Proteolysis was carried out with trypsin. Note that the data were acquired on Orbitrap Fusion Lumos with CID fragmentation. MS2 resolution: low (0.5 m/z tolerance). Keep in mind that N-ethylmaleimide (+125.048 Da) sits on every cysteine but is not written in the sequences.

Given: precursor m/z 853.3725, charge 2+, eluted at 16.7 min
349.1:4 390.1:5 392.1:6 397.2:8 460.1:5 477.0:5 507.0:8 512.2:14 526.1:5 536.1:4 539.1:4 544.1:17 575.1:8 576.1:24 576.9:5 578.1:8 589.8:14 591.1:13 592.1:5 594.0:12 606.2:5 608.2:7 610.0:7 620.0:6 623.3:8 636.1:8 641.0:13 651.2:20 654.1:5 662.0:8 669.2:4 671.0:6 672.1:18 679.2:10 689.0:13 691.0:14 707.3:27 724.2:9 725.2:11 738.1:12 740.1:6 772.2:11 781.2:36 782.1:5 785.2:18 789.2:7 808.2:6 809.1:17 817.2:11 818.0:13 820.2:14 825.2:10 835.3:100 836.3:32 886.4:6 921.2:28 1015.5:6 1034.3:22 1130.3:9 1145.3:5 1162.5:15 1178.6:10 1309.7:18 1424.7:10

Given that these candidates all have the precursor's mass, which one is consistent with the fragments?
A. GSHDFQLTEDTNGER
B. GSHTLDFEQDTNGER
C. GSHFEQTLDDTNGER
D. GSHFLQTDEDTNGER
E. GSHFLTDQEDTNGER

Answer: A

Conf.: 99%
Annotation:
- b4, 397.2
- b5-H2O, 526.1
- b5, 544.1
- y5, 576.1
- y5 iso1, 576.9
- b6-H2O, 654.1
- b6, 672.1
- y6, 691.0
- y13^2+, 781.2
- b7, 785.2
- y7, 820.2
- b8, 886.4
- y8, 921.2
- b9, 1015.5
- y9, 1034.3
- b10, 1130.3
- y10-NH3, 1145.3
- y10, 1162.5
- y12, 1424.7